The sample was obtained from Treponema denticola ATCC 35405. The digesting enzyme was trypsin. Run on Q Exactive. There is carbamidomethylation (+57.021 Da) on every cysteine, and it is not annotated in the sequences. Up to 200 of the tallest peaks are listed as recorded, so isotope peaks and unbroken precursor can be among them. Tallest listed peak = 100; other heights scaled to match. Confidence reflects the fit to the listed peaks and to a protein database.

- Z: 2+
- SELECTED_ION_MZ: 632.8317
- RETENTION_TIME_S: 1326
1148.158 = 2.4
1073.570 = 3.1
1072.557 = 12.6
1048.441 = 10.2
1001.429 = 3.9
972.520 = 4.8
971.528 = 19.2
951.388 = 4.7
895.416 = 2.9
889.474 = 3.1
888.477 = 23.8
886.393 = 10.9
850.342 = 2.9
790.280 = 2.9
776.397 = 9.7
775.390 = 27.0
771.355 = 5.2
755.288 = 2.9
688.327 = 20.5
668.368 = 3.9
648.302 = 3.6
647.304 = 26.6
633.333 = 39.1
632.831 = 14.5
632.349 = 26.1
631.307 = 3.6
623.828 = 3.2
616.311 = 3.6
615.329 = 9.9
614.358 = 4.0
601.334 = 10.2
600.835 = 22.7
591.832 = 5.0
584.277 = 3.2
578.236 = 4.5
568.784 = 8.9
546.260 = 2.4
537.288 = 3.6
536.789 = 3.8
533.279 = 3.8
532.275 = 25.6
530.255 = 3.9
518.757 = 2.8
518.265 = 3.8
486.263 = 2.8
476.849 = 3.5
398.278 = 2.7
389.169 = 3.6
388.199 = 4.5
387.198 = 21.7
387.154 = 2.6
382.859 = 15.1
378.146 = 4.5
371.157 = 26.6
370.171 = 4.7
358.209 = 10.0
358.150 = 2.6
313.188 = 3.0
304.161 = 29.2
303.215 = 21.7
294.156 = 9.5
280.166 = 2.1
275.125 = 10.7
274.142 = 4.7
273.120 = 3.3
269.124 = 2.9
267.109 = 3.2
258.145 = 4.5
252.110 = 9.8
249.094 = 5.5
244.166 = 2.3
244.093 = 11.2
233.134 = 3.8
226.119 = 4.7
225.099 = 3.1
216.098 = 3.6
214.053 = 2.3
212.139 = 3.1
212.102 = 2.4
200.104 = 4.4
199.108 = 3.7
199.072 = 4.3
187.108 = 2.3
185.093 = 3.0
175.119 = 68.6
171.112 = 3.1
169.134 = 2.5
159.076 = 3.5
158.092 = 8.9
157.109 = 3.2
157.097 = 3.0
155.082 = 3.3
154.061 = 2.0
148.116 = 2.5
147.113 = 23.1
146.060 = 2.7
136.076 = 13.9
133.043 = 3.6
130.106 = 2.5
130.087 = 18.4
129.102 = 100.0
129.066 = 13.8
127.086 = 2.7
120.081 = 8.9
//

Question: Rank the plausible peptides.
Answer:
1) KTM[Oxidation]IKDVEER (99%)

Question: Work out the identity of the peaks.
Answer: [(175.119, "y1"), (304.161, "y2"), (532.275, "y4"), (647.304, "y5"), (775.390, "y6"), (888.477, "y7"), (518.265, "y8^2"), (568.784, "y9^2"), (157.109, "y1-H2O"), (158.092, "y1-NH3"), (486.263, "y8-CH4SO^2"), (1072.557, "y9-CH4SO"), (536.789, "y9-CH4SO^2"), (212.139, "b2-H2O"), (313.188, "b3-CH4SO"), (600.835, "parent-CH4SO^2"), (623.828, "parent-H2O^2"), (632.831, "parent^2"), (533.279, "y4 M+1"), (537.288, "y9-CH4SO^2 M+1"), (601.334, "parent-CH4SO^2 M+1"), (648.302, "y5 M+1"), (776.397, "y6 M+1"), (889.474, "y7 M+1"), (1073.570, "y9-CH4SO M+1")]